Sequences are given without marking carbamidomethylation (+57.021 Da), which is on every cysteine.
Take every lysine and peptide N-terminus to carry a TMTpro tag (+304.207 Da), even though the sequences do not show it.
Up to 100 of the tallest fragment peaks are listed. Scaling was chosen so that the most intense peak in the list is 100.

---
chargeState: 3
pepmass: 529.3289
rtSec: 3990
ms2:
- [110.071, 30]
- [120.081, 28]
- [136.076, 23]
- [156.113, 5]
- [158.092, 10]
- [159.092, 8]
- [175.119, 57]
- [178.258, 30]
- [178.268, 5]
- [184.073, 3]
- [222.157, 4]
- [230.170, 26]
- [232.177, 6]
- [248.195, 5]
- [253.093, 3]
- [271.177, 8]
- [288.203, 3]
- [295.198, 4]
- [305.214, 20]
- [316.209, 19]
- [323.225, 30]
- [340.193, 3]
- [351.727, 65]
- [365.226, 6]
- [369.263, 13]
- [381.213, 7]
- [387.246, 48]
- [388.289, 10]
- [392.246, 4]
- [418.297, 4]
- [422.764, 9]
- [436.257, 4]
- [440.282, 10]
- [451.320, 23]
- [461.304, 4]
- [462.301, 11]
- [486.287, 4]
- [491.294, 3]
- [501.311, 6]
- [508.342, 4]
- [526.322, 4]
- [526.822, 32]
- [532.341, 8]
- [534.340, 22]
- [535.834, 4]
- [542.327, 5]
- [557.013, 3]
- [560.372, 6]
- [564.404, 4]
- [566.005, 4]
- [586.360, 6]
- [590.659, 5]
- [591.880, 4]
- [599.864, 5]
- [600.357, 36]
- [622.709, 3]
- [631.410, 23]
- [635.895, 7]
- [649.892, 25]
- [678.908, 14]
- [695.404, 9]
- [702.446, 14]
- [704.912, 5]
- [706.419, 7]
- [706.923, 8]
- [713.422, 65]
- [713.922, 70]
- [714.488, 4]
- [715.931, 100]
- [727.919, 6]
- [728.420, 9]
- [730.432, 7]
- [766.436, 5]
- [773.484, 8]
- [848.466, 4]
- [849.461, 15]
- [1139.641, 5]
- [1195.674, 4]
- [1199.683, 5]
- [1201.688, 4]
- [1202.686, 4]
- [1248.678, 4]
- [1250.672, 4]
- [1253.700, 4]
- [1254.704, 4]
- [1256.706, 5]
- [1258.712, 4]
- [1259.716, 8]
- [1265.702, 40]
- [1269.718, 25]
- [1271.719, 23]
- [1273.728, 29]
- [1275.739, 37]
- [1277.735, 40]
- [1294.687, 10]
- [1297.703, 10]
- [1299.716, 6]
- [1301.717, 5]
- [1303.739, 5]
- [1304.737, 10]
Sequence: KWEFVLR - 99%
Modified residues: only the fixed ones | Elemental formula: C64[13C]14H122N14[15N]4O16 | Calculated monoisotopic mass: 1584.9637 Da | Precursor mass error: +0.7 ppm | Matched intensity: 20% | Bonds covered: 6 of 6 | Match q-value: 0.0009 | Residues the ladder does not order: none
Identified fragments: y1 = 175.119, y2 = 288.203, y4 = 534.340, y6 = 849.461, b1²⁺ = 369.263, b2²⁺ = 462.301, b3²⁺ = 526.822, b4²⁺ = 600.357, b5²⁺ = 649.892, y1-NH3 = 158.092, y2-NH3 = 271.177, imm(F) = 120.081, imm(W) = 159.092, intact tag = 305.214

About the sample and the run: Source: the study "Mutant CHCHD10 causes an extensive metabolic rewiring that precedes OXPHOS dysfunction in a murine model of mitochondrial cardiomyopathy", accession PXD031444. Derived from Mus musculus. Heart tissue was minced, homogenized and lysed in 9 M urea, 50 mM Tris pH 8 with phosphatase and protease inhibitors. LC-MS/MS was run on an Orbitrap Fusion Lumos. Sample details: material: heart. The proteins were cleaved with trypsin. For these measurements the instrument was Orbitrap Fusion Lumos and fragmentation was done by HCD.